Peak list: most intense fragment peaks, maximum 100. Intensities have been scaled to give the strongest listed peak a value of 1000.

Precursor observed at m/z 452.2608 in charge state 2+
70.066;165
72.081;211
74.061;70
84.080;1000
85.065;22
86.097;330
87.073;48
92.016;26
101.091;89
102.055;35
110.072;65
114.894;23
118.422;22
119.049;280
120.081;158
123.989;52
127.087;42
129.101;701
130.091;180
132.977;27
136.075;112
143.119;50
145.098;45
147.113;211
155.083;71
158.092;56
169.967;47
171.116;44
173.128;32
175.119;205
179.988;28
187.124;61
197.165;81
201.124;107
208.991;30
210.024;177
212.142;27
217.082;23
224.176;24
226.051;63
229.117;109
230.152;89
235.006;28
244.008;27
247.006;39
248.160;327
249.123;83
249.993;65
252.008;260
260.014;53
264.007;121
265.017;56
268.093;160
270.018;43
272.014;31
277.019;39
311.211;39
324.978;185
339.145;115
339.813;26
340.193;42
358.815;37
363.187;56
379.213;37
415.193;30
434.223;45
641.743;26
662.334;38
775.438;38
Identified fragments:
* 147.113 = y1 +K
* 248.160 = y2 +T
* 363.187 = y3 +D
* 434.223 = y4 +A
* 662.334 = y6 +DL
* 379.213 = b7(2+)
* 129.101 = y1-18
* 230.152 = y2-18
* 224.176 = b2-18
* 74.061 = immonium T
* 84.080 = immonium K-17
* 86.097 = immonium L/I
First choice: KLDLADTK (secure)
PTMs: none
Calculated monoisotopic mass: 902.5073 Da
Share of listed intensity explained: 40%
Cleavages seen: 5 of 7
Neutral mass: 902.507 Da
Order taken from the database: K1-L2, D3-L4

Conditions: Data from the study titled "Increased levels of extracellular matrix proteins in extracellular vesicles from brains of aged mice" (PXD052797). The sample is from Mus musculus. Experimental condition: strain: C57BL/6J; material: brain extracellular vesicles. The protease here was trypsin. The peptides were measured on Q Exactive HF.